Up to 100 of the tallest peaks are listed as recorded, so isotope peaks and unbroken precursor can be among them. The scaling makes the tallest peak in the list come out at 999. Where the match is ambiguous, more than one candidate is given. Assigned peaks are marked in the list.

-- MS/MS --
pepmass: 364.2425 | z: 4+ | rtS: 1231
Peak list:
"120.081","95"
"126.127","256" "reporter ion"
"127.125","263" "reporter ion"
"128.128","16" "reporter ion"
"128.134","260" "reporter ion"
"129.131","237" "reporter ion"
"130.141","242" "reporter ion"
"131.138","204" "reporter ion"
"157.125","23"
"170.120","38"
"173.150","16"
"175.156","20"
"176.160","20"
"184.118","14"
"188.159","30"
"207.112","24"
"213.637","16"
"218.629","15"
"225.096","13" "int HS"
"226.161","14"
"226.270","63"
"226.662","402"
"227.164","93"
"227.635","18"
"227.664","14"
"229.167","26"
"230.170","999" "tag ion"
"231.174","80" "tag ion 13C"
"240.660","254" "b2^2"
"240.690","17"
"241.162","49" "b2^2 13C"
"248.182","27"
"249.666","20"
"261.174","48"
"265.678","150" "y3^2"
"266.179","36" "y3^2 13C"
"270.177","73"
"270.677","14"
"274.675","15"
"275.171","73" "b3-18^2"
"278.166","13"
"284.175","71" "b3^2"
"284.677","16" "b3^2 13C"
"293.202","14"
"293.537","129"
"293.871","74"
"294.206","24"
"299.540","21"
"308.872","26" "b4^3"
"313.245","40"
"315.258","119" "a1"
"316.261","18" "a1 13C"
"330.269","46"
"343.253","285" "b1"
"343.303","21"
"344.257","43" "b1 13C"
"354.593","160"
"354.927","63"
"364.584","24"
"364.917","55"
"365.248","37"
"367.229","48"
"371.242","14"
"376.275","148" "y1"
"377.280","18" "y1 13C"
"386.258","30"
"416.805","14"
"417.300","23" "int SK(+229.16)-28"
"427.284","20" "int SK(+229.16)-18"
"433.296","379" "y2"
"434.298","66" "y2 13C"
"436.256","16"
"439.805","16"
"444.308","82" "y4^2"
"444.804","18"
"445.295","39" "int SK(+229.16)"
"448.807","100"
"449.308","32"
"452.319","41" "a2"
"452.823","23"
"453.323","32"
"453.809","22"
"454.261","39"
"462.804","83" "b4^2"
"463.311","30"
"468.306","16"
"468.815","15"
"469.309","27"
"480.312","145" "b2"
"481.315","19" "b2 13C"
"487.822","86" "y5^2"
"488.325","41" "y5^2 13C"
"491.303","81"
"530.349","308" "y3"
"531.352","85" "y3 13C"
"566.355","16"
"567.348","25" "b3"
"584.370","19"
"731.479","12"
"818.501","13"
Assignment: (+229.16)-LHSK(+229.16)PGK(+229.16)
ID confidence: 0.99
Molecular formula: C58[13C]12H119N14[15N]3O15
Theoretical neutral mass: 1452.9385 Da
Intensity explained: 68%
Cleavages seen: 6 of 6
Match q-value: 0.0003
Taxon: Homo sapiens
Precursor neutral mass: 1452.941 Da

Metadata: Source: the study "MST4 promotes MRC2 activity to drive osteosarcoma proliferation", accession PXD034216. The sample derives from Homo sapiens. Recorded for this sample: strain: SaOS-2; material: osteosarcoma cells; tmt mix: MST4 overexpression and empty vector control, three replicates each. Digest: trypsin. Fragment spectra were generated by HCD and measured on Orbitrap Fusion.